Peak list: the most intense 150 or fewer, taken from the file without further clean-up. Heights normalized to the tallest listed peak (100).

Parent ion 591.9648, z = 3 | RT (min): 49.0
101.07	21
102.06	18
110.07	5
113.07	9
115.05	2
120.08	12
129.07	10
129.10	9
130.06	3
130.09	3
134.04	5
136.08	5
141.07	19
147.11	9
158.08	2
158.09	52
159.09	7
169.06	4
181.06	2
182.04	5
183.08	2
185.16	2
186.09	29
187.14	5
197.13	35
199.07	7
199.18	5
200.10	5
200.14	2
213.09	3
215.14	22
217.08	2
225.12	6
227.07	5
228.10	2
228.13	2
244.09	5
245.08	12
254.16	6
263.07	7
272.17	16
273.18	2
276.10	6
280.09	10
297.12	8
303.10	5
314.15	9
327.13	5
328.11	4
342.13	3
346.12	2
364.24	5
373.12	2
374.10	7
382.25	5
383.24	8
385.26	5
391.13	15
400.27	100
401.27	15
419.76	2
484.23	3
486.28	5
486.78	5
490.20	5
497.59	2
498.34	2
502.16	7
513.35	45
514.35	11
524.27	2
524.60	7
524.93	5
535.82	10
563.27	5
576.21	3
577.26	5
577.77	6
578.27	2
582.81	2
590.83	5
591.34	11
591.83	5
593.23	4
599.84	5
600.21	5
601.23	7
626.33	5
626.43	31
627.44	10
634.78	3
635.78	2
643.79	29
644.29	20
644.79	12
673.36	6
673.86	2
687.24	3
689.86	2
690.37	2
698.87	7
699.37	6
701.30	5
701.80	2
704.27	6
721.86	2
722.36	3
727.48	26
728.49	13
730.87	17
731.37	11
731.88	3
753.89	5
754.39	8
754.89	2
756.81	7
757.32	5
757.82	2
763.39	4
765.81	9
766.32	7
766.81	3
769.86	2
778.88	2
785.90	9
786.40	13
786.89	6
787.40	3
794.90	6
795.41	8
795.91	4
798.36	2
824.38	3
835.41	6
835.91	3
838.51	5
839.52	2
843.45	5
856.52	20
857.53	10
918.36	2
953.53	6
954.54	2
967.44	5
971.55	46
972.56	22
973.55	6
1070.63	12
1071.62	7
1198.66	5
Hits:
* NAQDM[+15.9949]QVDETLIPRK (99%)
Calculated mass: 1772.8727 Da
Explained intensity: 63%
Bond coverage: 12 of 14
From protein: Sodium-dependent phosphate transport protein 4 (SLC17A3, O00476)
Residues: 16-30
Organism: Homo sapiens
Precursor neutral mass: 1772.873 Da
Stretches of unproven order: N1-A2, P13-R14
Identified fragments:
  400.27 y3
  158.09 a2
  971.55 y8
  513.35 y4
  197.13 internal TL-H2O
  626.43 y5
  186.09 b2
  727.48 y6
  215.14 internal TL
  972.56 y8 M+1
  101.07 imm. Q
  856.52 y7
  102.06 imm. E
  730.87 y12++
  391.13 internal QDM[+15.9949]
  401.27 y3 M+1
  786.40 y13-H2O++ M+1
  728.49 y6 M+1
  245.08 internal DE
  514.35 y4 M+1
  731.37 y12++ M+1
  535.82 y9++
  627.44 y5 M+1
  857.53 y7 M+1
  129.10 y1-H2O
  147.11 y1
  785.90 y13-H2O++
  314.15 b3
  297.12 b3-NH3
  383.24 y3-NH3
  263.07 internal DM[+15.9949]
  698.87 y12-CH4SO++
  699.37 y12-CH4SO++ M+1
  254.16 internal PR
  704.27 b6
  953.53 y8-H2O
  794.90 y13++
  276.10 internal M[+15.9949]Q
  673.36 y11++
  187.14 internal TL-CO
  200.10 internal AQ
  227.07 internal DE-H2O
  244.09 internal QD
  838.51 y7-H2O
  599.84 y10++
  490.20 internal DM[+15.9949]QV
  486.28 y8++
  364.24 y6++
  382.25 y3-H2O
  486.78 y8++ M+1
  328.11 internal DET-H2O
  169.06 b2-NH3
  130.09 y1-NH3
  722.36 y12-NH3++
  731.88 y12++ M+2
  687.24 b6-NH3
  576.21 b5
  673.86 y11++ M+1
  954.54 y8-H2O M+1
  918.36 b8
  217.08 internal DE-CO
  419.76 y7-H2O++
  721.86 y12-H2O++
  346.12 internal DET
  839.52 y7-H2O M+1
  228.13 internal QV
  200.14 internal QV-CO

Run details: The sample is from Homo sapiens. Recorded for this sample: method: Q Exactive, LC-MS/MS. For digestion, trypsin was used. Fragmentation method: HCD.